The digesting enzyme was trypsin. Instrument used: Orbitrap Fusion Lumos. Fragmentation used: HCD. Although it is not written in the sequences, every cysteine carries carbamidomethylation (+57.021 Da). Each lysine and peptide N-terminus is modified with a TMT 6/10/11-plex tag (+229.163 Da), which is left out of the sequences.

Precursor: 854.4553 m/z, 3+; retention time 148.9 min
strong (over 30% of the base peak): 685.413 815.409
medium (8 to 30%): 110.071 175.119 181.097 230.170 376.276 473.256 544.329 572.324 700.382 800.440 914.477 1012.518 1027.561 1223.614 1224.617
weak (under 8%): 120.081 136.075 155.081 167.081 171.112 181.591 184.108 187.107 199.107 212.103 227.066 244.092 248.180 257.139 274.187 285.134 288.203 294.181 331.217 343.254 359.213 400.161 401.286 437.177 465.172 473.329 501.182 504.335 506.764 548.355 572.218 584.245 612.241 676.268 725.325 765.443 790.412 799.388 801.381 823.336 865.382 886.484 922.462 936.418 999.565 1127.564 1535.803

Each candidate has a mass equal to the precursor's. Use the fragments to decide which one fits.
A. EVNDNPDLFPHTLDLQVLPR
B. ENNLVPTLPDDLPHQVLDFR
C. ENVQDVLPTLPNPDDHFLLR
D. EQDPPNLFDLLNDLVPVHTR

The answer is C. b and y ions matched in the spectrum: 4 for A, 5 for B, 16 for C and 2 for D.

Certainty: confident, 99%
Fragment assignments:
110.07  imm(H)
120.08  imm(F)
171.11  internal PT-CO
175.12  y1
181.10  internal PT-H2O
184.11  internal PN-CO
199.11  internal PT
212.10  internal PN
230.17  whole tag
244.09  internal QD
257.14  internal HF-CO
285.13  internal HF
288.20  y2
331.22  a1
359.21  b1
400.16  internal DHF
401.29  y3
465.17  internal PDDH
473.26  b2
506.76  y8(2+)
544.33  a3
548.36  y4
572.32  b3
612.24  internal PDDHF
676.27  internal PNPDDH
685.41  y5
700.38  b4
725.33  internal PDDHFL
800.44  y6
815.41  b5
886.48  a6
914.48  b6
999.57  a7
1012.52  y8
1027.56  b7
1223.61  y10
1224.62  y10+i